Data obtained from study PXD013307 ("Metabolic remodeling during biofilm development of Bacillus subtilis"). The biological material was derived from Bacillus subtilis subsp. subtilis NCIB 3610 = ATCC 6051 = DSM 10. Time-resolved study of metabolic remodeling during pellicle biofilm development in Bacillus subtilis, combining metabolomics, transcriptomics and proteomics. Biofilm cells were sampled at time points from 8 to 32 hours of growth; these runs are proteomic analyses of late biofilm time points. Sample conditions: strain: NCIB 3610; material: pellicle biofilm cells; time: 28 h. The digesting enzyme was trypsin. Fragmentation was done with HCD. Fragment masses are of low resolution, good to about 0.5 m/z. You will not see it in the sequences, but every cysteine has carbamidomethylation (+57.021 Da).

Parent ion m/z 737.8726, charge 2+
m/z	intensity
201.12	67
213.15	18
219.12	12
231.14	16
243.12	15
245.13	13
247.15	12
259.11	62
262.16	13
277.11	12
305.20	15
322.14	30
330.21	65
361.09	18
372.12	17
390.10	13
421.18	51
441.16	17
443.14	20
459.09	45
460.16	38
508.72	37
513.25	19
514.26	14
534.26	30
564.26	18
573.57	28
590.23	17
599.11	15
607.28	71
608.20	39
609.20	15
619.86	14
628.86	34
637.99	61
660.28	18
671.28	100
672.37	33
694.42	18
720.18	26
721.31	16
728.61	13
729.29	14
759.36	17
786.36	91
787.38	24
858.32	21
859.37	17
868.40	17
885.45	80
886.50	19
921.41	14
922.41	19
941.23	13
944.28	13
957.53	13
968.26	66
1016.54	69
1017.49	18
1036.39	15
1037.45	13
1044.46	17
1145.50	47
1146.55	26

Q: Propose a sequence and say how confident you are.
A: SLEEMVDHIVFR
ID confidence: 0.99

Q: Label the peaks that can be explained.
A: 201.12 [b2], 322.14 [y2], 330.21 [b3], 421.18 [y3], 441.16 [b4-H2O], 459.09 [b4], 508.72 [y8^2], 534.26 [y4], 590.23 [b5], 637.99 [y10^2], 671.28 [y5], 672.37 [y5 13C], 694.42 [y11^2], 786.36 [y6], 787.38 [y6 13C], 868.40 [y7-NH3], 885.45 [y7], 886.50 [y7 13C], 941.23 [b8], 1016.54 [y8], 1017.49 [y8 13C], 1036.39 [b9-H2O], 1037.45 [b9-H2O 13C], 1145.50 [y9], 1146.55 [y9 13C]